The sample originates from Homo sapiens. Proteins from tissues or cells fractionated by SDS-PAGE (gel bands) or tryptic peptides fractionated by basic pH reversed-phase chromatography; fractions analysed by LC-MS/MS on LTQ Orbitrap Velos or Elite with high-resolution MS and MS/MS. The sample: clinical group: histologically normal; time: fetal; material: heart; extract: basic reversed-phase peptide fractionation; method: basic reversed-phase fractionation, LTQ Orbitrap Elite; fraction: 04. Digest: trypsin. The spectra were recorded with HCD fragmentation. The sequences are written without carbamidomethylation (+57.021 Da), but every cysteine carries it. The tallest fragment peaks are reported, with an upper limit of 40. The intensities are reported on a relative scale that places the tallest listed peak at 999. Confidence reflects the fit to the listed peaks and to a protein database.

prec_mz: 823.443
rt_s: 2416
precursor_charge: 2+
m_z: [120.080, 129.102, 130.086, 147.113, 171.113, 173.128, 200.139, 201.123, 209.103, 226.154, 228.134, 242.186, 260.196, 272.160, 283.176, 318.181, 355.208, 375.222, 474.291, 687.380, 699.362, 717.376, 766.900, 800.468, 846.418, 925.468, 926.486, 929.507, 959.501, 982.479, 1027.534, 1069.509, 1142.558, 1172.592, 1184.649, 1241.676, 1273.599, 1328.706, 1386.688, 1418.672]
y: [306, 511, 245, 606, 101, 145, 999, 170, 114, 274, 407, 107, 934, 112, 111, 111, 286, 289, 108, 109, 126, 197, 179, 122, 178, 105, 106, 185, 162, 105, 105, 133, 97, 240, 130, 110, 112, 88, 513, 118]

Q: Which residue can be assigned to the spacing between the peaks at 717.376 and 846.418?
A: The interval measures 129.042 and matches glutamate (E), residue mass 129.043.

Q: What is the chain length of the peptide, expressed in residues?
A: 16 residues in total.

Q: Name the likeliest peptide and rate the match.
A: IGFSGPKLEGGEVDLK 0.99

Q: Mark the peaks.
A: y2 = 260.196, y1 = 147.113, b14 = 1386.688, y1-H2O = 129.102, imm(F) = 120.080, y3 = 375.222, internal-PK = 226.154, y1-NH3 = 130.086, b12 = 1172.592, y7 = 717.376, b9 = 929.507, y15(2+) = 766.900, y8 = 846.418, y9 = 959.501, y11 = 1184.649, y7-H2O = 699.362, b8 = 800.468, internal-GPK = 283.176, b3 = 318.181, y12 = 1241.676, b7 = 687.380, y4 = 474.291, y2-H2O = 242.186, b2 = 171.113, y13 = 1328.706

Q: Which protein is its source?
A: Neuroblast differentiation-associated protein AHNAK (AHNAK, Q09666), residues 4930 to 4945.

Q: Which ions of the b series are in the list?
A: b2, b3, b7, b8, b9, b12 and b14.

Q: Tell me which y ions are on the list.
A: y1, y2, y3, y4, y7, y8, y9, y11, y12, y13 and y15.